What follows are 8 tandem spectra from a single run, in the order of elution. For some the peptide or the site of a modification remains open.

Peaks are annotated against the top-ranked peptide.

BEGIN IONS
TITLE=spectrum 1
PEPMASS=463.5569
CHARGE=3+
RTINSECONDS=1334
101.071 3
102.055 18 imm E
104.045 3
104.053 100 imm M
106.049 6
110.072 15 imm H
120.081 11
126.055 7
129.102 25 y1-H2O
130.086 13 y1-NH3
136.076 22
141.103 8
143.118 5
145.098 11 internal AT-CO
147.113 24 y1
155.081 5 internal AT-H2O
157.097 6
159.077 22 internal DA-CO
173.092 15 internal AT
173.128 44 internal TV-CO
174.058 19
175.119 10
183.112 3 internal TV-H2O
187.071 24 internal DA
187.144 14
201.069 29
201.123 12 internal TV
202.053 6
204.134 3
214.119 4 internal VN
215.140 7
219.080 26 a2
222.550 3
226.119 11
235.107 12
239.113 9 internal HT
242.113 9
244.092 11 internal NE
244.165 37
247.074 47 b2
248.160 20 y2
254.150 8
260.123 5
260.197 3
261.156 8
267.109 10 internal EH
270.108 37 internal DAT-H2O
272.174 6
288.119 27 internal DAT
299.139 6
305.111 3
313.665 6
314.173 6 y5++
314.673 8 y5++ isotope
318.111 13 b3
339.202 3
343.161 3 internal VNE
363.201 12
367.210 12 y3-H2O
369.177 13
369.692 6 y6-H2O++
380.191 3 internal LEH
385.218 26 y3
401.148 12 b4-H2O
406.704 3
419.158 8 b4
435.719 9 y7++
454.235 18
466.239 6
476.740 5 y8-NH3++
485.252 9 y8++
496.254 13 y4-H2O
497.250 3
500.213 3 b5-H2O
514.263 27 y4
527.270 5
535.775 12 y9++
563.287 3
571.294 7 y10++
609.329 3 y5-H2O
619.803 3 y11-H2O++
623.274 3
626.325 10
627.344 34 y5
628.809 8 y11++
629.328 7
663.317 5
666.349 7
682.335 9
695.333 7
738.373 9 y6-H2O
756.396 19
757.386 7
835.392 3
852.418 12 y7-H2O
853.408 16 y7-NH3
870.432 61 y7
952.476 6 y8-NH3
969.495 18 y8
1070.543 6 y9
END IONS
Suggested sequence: MDATVNELEHTK isolated at M+1
Estimated confidence: firm, 99%
PTMs: none

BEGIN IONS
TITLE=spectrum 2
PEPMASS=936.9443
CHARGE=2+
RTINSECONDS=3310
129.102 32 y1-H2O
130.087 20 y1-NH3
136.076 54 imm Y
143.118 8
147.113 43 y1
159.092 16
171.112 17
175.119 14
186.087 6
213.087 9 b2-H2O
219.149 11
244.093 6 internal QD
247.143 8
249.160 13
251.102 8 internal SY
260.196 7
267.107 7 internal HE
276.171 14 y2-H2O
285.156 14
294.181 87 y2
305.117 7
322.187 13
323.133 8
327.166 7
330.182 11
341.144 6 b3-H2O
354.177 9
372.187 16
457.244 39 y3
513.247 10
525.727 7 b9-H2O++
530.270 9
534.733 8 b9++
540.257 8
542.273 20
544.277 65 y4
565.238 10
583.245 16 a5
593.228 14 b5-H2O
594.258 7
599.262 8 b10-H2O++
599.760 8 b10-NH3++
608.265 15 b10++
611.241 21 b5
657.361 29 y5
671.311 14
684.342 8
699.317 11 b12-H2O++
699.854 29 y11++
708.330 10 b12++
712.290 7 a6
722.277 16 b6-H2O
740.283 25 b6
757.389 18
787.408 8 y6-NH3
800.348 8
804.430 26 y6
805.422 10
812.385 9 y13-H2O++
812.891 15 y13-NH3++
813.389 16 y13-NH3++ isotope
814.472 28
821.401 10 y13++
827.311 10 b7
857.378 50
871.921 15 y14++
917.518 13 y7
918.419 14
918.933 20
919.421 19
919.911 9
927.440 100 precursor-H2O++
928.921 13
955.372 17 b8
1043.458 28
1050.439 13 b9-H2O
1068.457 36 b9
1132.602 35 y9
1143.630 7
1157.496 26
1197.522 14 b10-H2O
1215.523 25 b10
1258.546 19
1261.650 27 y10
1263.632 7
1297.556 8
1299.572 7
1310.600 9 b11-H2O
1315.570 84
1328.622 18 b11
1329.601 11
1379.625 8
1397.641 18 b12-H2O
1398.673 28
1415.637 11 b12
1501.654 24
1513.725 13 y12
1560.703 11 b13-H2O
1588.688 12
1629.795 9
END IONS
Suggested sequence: ETQDHESQLFLSYFK isolated at M+1
Estimated confidence: firm, 99%
PTMs: none

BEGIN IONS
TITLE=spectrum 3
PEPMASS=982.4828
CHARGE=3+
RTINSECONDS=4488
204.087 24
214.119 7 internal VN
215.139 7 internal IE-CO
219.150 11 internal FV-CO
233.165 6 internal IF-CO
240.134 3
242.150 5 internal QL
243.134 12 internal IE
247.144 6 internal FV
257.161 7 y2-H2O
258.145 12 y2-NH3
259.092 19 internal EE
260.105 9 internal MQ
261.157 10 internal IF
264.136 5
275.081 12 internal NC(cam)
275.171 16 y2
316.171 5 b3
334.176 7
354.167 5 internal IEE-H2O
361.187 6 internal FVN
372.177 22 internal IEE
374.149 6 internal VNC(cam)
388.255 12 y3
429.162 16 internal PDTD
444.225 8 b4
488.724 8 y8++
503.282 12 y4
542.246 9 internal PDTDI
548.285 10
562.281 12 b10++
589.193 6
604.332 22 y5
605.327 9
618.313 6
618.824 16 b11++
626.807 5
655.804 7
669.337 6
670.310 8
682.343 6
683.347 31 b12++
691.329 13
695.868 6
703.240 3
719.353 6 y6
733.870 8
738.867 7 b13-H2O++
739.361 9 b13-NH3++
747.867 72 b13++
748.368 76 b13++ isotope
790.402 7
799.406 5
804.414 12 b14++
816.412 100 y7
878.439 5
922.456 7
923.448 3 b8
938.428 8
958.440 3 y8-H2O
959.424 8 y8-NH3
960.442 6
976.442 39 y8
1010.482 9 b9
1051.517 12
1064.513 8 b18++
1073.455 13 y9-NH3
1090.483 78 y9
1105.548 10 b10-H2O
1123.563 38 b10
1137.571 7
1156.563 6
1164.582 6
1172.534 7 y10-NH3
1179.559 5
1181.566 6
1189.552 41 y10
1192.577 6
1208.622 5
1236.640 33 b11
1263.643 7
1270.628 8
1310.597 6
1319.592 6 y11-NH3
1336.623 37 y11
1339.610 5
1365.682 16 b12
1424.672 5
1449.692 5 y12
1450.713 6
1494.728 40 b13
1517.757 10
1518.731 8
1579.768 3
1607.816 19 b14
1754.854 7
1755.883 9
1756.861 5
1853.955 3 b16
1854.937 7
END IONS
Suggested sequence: LAMQLNDHSLIEEIFVNC(cam)PDTDIQK isolated at M+2
Estimated confidence: firm, 99%
PTMs: carbamidomethylation on C18

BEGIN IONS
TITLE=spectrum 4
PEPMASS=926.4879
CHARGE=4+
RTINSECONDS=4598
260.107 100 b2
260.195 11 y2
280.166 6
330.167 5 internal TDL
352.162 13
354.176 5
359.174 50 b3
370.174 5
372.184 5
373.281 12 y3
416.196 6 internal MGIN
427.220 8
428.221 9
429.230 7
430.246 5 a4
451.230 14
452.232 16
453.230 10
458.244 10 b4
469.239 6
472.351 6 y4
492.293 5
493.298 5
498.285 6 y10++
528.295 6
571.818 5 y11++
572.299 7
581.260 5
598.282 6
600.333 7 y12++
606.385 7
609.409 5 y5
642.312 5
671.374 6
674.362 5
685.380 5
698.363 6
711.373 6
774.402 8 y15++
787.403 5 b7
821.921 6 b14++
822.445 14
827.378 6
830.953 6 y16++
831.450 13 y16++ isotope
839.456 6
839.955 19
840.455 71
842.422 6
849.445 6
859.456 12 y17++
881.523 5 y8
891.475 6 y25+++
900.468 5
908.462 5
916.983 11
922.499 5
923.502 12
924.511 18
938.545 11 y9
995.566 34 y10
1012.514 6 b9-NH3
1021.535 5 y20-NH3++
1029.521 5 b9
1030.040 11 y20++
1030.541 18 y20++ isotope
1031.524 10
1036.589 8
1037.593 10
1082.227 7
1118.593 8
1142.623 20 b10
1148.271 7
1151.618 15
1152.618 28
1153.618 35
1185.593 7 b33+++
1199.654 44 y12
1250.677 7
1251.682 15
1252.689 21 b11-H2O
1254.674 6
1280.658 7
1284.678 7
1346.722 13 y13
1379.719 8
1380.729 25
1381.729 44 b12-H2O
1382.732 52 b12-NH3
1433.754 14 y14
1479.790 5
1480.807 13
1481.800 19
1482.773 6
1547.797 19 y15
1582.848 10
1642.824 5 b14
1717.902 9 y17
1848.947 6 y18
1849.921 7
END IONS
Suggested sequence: MQVVTDLLEIKEENPIMGINSFGFGGSNAHVIIK isolated at M+2
Estimated confidence: firm, 98%
PTMs: none

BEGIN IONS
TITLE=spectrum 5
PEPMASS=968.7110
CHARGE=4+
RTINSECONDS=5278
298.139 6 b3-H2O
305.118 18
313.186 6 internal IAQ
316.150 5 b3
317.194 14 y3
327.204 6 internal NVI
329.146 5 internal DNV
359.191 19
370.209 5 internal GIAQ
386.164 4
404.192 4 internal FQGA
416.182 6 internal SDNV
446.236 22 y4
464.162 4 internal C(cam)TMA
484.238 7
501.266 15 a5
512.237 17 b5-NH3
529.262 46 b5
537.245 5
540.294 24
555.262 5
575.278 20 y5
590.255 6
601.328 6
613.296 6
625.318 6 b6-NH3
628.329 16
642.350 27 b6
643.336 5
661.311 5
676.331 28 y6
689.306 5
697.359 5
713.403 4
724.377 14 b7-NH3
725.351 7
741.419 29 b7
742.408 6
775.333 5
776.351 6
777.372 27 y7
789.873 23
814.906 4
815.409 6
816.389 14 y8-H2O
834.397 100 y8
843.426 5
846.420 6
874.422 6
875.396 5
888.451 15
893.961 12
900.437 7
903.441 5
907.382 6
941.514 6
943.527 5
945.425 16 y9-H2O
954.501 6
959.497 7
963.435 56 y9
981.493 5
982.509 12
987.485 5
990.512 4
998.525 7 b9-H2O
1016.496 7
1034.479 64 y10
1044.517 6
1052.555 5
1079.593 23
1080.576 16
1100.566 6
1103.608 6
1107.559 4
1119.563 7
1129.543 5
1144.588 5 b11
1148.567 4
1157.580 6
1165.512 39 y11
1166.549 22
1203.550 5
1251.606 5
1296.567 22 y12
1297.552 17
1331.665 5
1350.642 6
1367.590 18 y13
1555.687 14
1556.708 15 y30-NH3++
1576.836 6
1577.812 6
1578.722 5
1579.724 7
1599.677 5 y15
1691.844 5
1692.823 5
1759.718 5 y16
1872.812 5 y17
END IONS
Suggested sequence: LSDNVIVFQGAGEANLGIAQLC(cam)TMAMMAEGTTEEAAR isolated at M+2
Estimated confidence: good, 90%
Alternative assignments: LSDNVIVFQGAGEAN(deam)LGIAQLC(cam)TMAMMAEGTTEEAAR isolated at M+1 (speculative, 5%)
PTMs: carbamidomethylation on C22

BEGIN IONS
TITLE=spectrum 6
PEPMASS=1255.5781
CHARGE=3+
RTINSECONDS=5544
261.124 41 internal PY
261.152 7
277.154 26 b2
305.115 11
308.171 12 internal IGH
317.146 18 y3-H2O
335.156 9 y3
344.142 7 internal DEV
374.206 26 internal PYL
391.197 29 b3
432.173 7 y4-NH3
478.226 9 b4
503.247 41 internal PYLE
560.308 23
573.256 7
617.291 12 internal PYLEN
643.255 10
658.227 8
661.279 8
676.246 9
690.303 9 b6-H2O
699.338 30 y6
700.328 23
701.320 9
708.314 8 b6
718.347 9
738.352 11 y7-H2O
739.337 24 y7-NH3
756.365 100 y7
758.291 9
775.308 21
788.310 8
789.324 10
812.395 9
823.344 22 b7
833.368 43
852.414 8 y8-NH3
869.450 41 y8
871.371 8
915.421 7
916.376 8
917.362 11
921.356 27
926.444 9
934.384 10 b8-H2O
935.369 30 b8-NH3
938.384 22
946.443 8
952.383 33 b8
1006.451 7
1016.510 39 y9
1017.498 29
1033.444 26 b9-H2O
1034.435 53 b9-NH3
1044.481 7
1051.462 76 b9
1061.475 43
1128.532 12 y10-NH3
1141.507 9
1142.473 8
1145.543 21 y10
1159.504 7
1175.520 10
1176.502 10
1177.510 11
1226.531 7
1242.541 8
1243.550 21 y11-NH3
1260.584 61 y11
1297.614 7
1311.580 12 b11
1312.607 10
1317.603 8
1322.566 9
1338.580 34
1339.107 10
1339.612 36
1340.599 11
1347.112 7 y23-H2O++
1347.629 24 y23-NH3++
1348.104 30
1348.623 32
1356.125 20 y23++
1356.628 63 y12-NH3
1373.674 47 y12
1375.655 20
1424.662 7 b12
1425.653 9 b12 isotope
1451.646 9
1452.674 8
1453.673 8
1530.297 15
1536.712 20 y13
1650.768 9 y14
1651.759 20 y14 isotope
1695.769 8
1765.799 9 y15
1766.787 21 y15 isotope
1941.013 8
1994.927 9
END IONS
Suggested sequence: YINSTEDEVPYLENTDLDNYIDEFIGHLNTNT isolated at M+3
Estimated confidence: good, 95%
PTMs: none

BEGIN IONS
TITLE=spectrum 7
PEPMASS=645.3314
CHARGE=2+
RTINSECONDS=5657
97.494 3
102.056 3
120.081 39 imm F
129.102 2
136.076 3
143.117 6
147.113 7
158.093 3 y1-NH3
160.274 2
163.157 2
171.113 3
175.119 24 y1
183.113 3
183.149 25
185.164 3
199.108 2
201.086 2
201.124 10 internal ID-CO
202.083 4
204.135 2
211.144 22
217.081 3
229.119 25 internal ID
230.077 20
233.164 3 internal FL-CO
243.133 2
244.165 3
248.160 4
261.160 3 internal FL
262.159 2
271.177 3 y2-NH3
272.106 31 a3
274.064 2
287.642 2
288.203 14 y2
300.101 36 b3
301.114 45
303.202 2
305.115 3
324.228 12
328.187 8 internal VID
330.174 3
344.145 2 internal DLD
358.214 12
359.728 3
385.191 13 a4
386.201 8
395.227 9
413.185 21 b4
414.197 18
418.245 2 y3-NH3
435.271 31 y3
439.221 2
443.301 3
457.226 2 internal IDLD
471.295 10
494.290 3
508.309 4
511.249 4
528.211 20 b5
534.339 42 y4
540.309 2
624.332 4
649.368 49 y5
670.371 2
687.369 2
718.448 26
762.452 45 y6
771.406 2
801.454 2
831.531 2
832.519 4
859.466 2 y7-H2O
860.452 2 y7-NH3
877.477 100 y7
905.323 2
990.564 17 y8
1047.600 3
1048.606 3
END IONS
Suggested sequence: C(pyrocam)GVIDLDVFLR
Estimated confidence: fair, 70%

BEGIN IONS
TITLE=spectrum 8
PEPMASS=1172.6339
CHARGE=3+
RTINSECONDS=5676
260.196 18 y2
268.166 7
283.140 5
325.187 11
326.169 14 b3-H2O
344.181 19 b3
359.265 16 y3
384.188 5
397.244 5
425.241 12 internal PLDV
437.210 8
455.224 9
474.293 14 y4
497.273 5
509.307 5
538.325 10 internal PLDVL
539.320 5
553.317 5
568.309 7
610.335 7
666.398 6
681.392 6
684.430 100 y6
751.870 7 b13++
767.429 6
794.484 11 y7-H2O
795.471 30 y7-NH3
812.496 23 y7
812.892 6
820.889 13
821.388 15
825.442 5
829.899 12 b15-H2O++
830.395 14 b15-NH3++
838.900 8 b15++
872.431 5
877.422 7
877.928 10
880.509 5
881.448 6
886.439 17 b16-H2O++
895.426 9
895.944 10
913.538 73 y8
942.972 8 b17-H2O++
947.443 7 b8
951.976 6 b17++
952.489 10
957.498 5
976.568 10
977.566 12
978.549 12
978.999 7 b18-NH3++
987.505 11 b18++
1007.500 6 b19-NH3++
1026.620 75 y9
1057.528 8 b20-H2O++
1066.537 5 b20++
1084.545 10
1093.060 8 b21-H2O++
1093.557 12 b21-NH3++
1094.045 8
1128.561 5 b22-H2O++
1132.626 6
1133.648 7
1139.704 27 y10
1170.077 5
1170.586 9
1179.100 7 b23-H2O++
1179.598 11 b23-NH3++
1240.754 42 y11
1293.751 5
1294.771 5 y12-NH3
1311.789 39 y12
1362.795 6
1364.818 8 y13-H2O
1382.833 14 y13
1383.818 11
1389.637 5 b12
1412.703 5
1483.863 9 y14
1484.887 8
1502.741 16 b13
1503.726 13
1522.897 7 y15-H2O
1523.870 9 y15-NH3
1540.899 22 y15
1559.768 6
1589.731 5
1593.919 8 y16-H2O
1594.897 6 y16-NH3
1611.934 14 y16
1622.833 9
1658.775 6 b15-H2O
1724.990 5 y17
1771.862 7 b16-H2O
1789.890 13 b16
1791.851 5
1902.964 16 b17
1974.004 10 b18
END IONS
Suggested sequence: TEIFNDNLGTHFLSSLIAGTAATLLTQPLDVLK isolated at M+2
Estimated confidence: firm, 99%
PTMs: none

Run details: Material from Psylliodes chrysocephalus was analysed. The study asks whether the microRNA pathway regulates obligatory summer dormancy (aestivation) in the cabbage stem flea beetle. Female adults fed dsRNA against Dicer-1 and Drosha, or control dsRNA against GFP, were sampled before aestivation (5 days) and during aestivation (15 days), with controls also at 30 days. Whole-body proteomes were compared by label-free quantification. Recorded for this sample: material: whole body, adult females (pool of 4). The proteins were cleaved with trypsin. Tandem mass spectra were obtained on Q Exactive by means of HCD fragmentation.